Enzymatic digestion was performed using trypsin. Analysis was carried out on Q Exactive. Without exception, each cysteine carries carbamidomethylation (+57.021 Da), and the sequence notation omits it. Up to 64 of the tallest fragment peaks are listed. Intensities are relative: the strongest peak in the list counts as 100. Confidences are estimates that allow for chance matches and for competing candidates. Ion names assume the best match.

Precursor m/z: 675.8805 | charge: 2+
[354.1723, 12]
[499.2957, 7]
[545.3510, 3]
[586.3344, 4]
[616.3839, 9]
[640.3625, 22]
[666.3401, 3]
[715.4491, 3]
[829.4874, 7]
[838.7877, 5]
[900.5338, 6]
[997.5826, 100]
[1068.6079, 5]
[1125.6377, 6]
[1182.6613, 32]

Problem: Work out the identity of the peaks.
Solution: 545.35 = y5, 616.38 = y6, 715.45 = y7, 829.49 = y8, 900.53 = y9, 997.58 = y10, 499.30 = y10++, 1068.61 = y11, 1125.64 = y12, 1182.66 = y13, 640.36 = y14++, 354.17 = b5

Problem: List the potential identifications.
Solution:
* APGGAPANVAIAVSR, 0.99

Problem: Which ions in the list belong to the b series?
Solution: b5.

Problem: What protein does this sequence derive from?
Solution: Probable fructokinase-1 (At2g31390, Q9SID0), residues 38 to 52; number of other genes with the same peptide: 4.

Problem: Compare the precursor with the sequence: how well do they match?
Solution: The calculated m/z equals 675.8781; accordingly, the error equals +3.6 ppm.